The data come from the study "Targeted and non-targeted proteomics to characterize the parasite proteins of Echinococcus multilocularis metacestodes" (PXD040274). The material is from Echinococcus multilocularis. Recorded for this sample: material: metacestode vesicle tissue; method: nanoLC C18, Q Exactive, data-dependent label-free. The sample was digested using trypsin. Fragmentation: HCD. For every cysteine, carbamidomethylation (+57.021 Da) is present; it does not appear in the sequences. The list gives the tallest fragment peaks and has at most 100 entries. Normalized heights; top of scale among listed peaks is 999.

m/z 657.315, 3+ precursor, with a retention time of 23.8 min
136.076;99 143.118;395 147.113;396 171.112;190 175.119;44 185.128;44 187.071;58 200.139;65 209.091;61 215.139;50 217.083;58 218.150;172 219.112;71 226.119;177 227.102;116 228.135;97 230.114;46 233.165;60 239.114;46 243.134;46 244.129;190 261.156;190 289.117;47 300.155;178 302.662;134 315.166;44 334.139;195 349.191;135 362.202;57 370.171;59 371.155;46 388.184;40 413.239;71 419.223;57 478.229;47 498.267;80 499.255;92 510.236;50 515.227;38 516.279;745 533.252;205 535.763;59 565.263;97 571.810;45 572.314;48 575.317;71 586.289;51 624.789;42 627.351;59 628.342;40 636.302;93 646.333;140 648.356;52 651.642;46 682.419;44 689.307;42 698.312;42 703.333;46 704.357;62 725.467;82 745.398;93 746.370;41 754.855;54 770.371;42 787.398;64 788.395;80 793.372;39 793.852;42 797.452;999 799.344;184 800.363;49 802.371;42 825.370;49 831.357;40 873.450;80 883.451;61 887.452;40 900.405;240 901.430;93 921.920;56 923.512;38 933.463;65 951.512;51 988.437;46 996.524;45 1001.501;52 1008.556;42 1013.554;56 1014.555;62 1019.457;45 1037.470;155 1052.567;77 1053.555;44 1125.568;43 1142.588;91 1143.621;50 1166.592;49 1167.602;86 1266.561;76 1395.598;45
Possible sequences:
#1 KDAFIETQHTYASEMAK: 99%
Modifications: none
Molecular formula: C86H132N22O29S
Theoretical neutral mass: 1968.9251 Da
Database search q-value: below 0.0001
Source protein: Thyroid hormone receptor interactor 10 (EmuJ_000125900, A0A087VYS2)
Location: 183-199
Order not fixed by the main ion series: K1-D2, T7-Q8
Annotated peaks: 147.113 y1; 900.405 y8; 334.139 internal DAF; 244.129 b2; 226.119 b2-H2O; 218.150 y2; 1037.470 y9; 349.191 y3; 227.102 b2-NH3; 136.076 imm(Y); 565.263 y5; 636.302 y6; 788.395 b7-NH3; 1266.561 y11; 575.317 b5; 933.463 b8; 200.139 y2-H2O; 787.398 b7-H2O; 704.357 b6; 535.763 b9++; 754.855 y13++; 586.289 b10++; 510.236 y9-H2O++; 478.229 y4; 651.642 p-NH3+++; 703.333 b12++; 1019.457 y9-H2O; 1395.598 y12; 315.166 b3; 624.789 y11-H2O++; 698.312 y12++; 689.307 y12-H2O++; 802.371 b14-H2O++
Probably mixed in: GIEILRDPGTNK, charge 2, m/z 656.86; its peaks: 171.112 b2; 261.156 y2; 300.155 b3; 362.202 y3; 413.239 b4; 419.223 y4; 516.279 y5; 682.419 b6; 797.452 b7; 1052.567 b10